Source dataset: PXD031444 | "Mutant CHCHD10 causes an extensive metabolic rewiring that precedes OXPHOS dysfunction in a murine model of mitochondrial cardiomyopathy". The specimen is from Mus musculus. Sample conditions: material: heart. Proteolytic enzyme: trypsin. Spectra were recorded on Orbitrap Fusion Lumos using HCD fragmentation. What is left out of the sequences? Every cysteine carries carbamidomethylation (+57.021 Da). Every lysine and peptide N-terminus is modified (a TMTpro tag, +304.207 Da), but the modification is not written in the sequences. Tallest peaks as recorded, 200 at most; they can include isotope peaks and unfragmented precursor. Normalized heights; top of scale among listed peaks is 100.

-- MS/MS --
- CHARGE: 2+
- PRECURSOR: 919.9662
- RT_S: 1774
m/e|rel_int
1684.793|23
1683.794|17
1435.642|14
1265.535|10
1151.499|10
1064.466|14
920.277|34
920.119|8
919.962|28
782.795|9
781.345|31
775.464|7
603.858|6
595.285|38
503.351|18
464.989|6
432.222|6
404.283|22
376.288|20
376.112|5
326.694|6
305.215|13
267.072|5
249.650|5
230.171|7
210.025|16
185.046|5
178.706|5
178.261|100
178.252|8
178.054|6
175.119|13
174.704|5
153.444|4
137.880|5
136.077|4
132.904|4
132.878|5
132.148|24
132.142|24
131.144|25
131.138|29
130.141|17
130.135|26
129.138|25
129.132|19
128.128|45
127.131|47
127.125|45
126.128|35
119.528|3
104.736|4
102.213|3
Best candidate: VVANSPAN[+0.9840]ADYQER
Estimated probability: 0.98
Mods: deamidation on N8
Formula: C72[13C]7H124N20[15N]2O28
Precursor mass error: +2.6 ppm
Matched intensity: 67%
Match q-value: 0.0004
Neutral mass: 1837.918 Da
Residues the ladder does not order: P6-N8, A9-D10, Q12-E13
Ions assigned: 126.13 = reporter ion, 127.13 = reporter ion, 127.13 = reporter ion, 128.13 = reporter ion, 129.13 = reporter ion, 129.14 = reporter ion, 130.14 = reporter ion, 130.14 = reporter ion, 131.14 = reporter ion, 131.14 = reporter ion, 132.14 = reporter ion, 132.15 = reporter ion, 136.08 = imm. Y, 175.12 = y1, 305.22 = cleaved tag, 376.29 = a1, 404.28 = b1, 432.22 = y3, 503.35 = b2, 595.29 = y4, 775.46 = b5, 781.35 = y6, 919.96 = p^2, 1064.47 = y9, 1151.50 = y10, 1265.54 = y11, 1435.64 = y13